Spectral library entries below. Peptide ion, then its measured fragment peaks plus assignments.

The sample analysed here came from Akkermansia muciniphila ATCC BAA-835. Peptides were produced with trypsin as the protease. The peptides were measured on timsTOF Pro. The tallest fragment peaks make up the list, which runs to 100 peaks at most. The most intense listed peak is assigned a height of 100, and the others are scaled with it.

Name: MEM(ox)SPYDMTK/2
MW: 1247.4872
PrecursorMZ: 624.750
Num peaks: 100
208.077 5
233.129 10
234.101 8
236.104 6
248.141 5
251.140 5
256.030 3
261.091 8 b(2)
278.144 6
283.025 4
286.158 4
295.093 4
296.096 4
304.168 4
310.101 4
346.104 4
376.146 4
377.682 11 y(6)^2
381.191 5
390.201 3
391.171 4
402.119 5
402.224 4
403.157 3
407.607 5
408.125 12 b(3)
410.137 4 int YDM
415.176 3
419.238 4
436.228 4
450.286 3
459.124 5
462.711 4 y(8)-CH4SO^2
469.093 3
476.706 5
478.227 5
478.729 6
485.269 5
486.695 4
488.746 4
494.226 5 y(4)
494.706 3 y(8)^2
495.153 11 b(4)
495.727 4
505.739 4
516.213 3
518.229 5
523.220 4
527.735 4
532.211 4
536.790 4
537.285 3
550.731 5
559.228 16 y(9)^2
564.226 4
567.255 3
568.220 4
578.740 4
579.258 4
583.756 5
584.744 8
592.752 15 p-CH4SO^2
595.252 5
609.240 3
615.241 3
615.743 10 p-H2O^2
615.829 4
616.252 18
620.293 7
626.794 13
630.211 4
641.332 3
652.320 4
668.275 5
697.263 3
702.333 7
710.282 4
717.307 4
718.304 7
741.217 3
743.873 5
754.343 55 y(6)
765.358 3
791.358 4
791.392 5
792.355 5
823.362 4 y(7)-H2O
841.376 44 y(7)
871.305 5
924.419 9
955.444 5
960.499 3
970.438 4
988.408 25 y(8)
1053.447 5 y(9)-CH4SO
1118.456 5
1231.549 15
1247.651 15
1248.487 100 p
1249.610 30
Conf.: very high

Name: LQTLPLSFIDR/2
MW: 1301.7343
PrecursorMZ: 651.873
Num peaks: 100
199.091 4
229.158 4
230.114 3 int QT
233.100 3
242.148 6 b(2)
272.140 2 y(2)-H2O
274.111 3
290.145 3 y(2)
319.142 3
321.143 2
325.185 9 b(3)-H2O
325.198 3
327.167 3
343.197 33 b(3)
348.194 2 int LSF
353.184 5
389.236 2
410.277 8
411.298 3
412.271 2
412.287 3
418.163 2
423.222 2
428.245 3
428.283 3 a(4)
431.167 3
431.194 2
434.244 3
437.114 2
438.269 23 b(4)-H2O
439.258 7 b(4)-NH3
445.241 3 int PLSF
456.258 2
456.279 17 b(4)
461.242 2
470.255 3
483.799 2
490.297 2
497.709 5
506.276 2
521.264 4
526.333 3
533.266 2 y(4)-NH3
550.299 3 y(4)
553.336 2 b(5)
561.336 2
564.357 3
577.238 2
577.314 3
586.331 3 y(10)-H2O^2
587.324 3
593.840 2
595.831 2
606.338 3
618.309 2
619.360 3
634.232 2
634.356 3
634.846 2
637.331 13 y(5)
638.418 3
639.334 4
642.305 2
653.658 3
653.771 2
657.778 2
673.307 2
686.432 3
707.376 2
737.342 2
750.418 5 y(6)
751.339 2
757.478 10
758.463 3
767.482 3
785.379 2
798.409 2
829.460 2 y(7)-H2O
847.398 3
847.464 100 y(7)
848.426 2
849.652 2
856.543 6
857.549 7
881.153 2
883.451 3
884.439 3
914.404 2
917.439 3
960.546 19 y(8)
967.587 2
968.590 2
976.445 2
980.458 2
1044.614 2
1061.598 42 y(9)
1083.591 2
1122.497 2
1284.725 42
1302.739 16 p
Conf.: very high

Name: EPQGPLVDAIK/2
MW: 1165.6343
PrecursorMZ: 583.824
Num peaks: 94
207.101 2
209.090 5 b(2)-H2O
226.121 2
260.194 6 y(2)
266.113 3
283.142 1
286.143 2
310.212 2 int PLV
320.123 2
331.234 12 y(3)
332.228 1
337.149 58 b(3)-H2O
349.147 4
351.199 7
353.196 1
355.163 3 b(3)
356.153 1
358.213 1
366.177 4
367.238 1
368.230 2
376.161 2
377.144 6
379.195 7
384.188 1 a(4)
394.170 24 b(4)-H2O
396.224 2 int QGPL
399.225 1 int LVDA
412.183 3 b(4)
418.707 1
425.238 5 int PLVD
446.205 2
446.258 45 y(4)
450.269 3
454.227 2
462.224 4
468.276 2
474.197 3
478.265 6
482.261 5
491.222 10 b(5)-H2O
496.273 8 int PLVDA
518.251 1
535.284 2
545.328 44 y(5)
553.299 4
559.285 7
574.815 6 p-H2O^2
575.312 25 p-NH3^2
587.282 5
592.298 4
592.346 1 int PQGPLV
604.306 20 b(6)-H2O
605.292 2 b(6)-NH3
609.355 4 int PLVDAI
610.317 3
622.316 3 b(6)
627.367 1
638.382 4
658.359 1
658.411 12 y(6)
659.396 2
663.331 4
666.378 5
675.378 1
681.354 2
686.349 4
703.373 16 b(7)-H2O
707.372 1
721.381 2 b(7)
737.456 2 y(7)-H2O
754.426 3
755.463 74 y(7)
778.410 3
794.479 2 y(8)-H2O
812.450 3
812.484 100
812.487 2 y(8)
813.437 1
818.395 6 b(8)-H2O
819.412 1
836.414 2 b(8)
872.419 1
889.438 2 b(9)-H2O
907.448 2 b(9)
922.531 27 y(9)-H2O
923.513 17 y(9)-NH3
940.543 34 y(9)
1020.571 6 y(10)-NH3
1037.595 36 y(10)
1048.590 2
1113.605 1
1130.612 7
1166.636 38 p
Conf.: very high

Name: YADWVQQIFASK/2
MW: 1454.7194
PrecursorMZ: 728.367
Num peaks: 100
219.111 2 int FA
234.142 5 y(2)
235.109 1 b(2)
244.127 2
266.150 2
274.119 3 int DW-CO
278.148 5
284.104 2
286.112 2
302.114 23 int DW
303.109 3
305.181 2 y(3)
307.188 2
315.155 2
315.166 2
333.125 2
334.117 2
350.135 13 b(3)
356.192 2 int VQQ
357.199 2
360.150 2
362.171 2
367.161 2
373.139 2
376.152 2
401.178 3 int DWV
414.208 3
422.236 2
447.237 2
449.223 2
452.182 2
452.248 27 y(4)
453.208 2
460.767 2 y(8)^2
461.201 2
472.216 2 int ADWV
473.219 5
476.734 2
476.755 2
506.222 2
508.215 28 a(4)
508.775 2
509.299 3
518.217 2
524.531 3
530.235 2
532.262 2
534.688 2
536.211 17 b(4)
545.741 2
545.789 2
546.266 2
547.283 2
553.801 4 y(9)^2
557.325 2
560.328 2
565.286 2
565.332 19 y(5)
567.323 2
571.263 2
576.269 2
584.264 2
588.609 2
588.792 3
602.814 2
607.277 7
608.294 6
612.254 2
618.261 3
619.718 2
629.825 2
635.280 26 b(5)
638.318 2 y(11)-NH3^2
647.828 4
655.285 2
659.378 4
664.298 2
669.310 2
673.754 2
684.241 2
687.892 2
693.388 20 y(6)
693.605 3
697.840 2
712.379 2
763.326 8 b(6)
770.377 3
804.422 5 y(7)-NH3
821.449 59 y(7)
821.529 2
854.908 2
891.396 6 b(7)
903.420 2
920.518 31 y(8)
928.470 2
1106.593 9
1106.598 5 y(9)
1221.626 22 y(10)
1437.711 20
1455.724 100 p
Conf.: very high

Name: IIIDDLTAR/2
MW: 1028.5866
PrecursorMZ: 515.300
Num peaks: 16
199.181 1 a(2)
227.176 4 b(2)
344.145 2 int IDD
347.203 2 y(3)
427.178 1
445.192 1 int DDLT
457.227 1 int IIDD
460.285 9 y(4)
558.286 1 y(5)-NH3
575.311 14 y(5)
663.309 1
690.338 46 y(6)
785.401 2
803.422 100 y(7)
916.504 14 y(8)
1029.588 1 p
Conf.: very high

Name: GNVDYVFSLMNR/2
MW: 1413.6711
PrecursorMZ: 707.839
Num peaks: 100
224.140 38
243.145 26 a(3)
266.124 20
304.159 20
354.150 13
357.163 15
368.879 13
369.143 31 b(4)-NH3
383.233 17
386.166 27 b(4)
399.130 21
421.197 17
422.194 21
435.198 21
440.242 17
447.190 20
455.224 28
485.701 22
488.211 17
504.197 35
514.195 17
521.228 23
522.240 18
531.215 13 b(5)-H2O
532.201 50 b(5)-NH3
533.241 39
533.286 53 y(4)
539.642 28
549.232 78 b(5)
569.763 35
576.771 29
577.306 56
577.740 21
579.243 18
585.722 17
592.823 24
603.274 33
603.292 15 y(5)-NH3
605.271 23
608.358 24
610.346 15
611.217 28
615.225 18
616.277 20
620.318 63 y(5)
622.320 23
622.810 28
638.322 15
646.422 14
648.297 35 b(6)
649.290 25
654.766 18
657.782 22
659.735 20
662.285 18
666.354 20
667.282 15
670.289 20
677.826 20
686.299 19
690.330 23
694.321 14
696.378 18
698.296 21
699.362 23
700.354 34
700.823 16
702.281 20
720.331 16
742.368 24
746.390 18
750.350 44 y(6)-NH3
758.376 19
764.422 19
767.366 100
767.384 72 y(6)
769.368 16
775.334 22
777.344 19 b(7)-H2O
779.339 14
792.377 16
797.748 19
866.453 73 y(7)
870.422 25
885.403 22
928.494 14
930.457 15
943.362 20
960.371 21
972.494 20
987.485 17
996.494 14
999.453 15
1029.521 60 y(8)
1112.607 18
1127.522 13 y(9)-NH3
1144.535 33 y(9)
1145.543 34 y(9) iso1
1147.552 13
1155.541 20
Conf.: very high